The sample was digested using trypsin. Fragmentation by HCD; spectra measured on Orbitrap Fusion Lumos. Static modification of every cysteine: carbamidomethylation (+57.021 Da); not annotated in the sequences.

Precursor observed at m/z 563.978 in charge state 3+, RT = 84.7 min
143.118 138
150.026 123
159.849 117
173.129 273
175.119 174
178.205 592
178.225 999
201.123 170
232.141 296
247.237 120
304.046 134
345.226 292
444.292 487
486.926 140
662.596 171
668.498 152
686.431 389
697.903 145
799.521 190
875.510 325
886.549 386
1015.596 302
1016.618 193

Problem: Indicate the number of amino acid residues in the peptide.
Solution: Residues: 14.

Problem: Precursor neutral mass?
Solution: The calculation (m/z − 1.00728) × 3 returns 1688.912 Da.

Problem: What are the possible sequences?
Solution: LGLEDFESLK[GG]VIGR, probability 99%

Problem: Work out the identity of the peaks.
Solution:
  143.118 a2
  173.129 SL-CO internal
  175.119 y1
  201.123 SL internal
  232.141 y2
  345.226 y3
  444.292 y4
  686.431 y5
  799.521 y6
  886.549 y7
  1015.596 y8

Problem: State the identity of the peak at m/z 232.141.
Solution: The signal at m/z 232.141 is annotated y2: the last 2 residues (GR), charge 1+.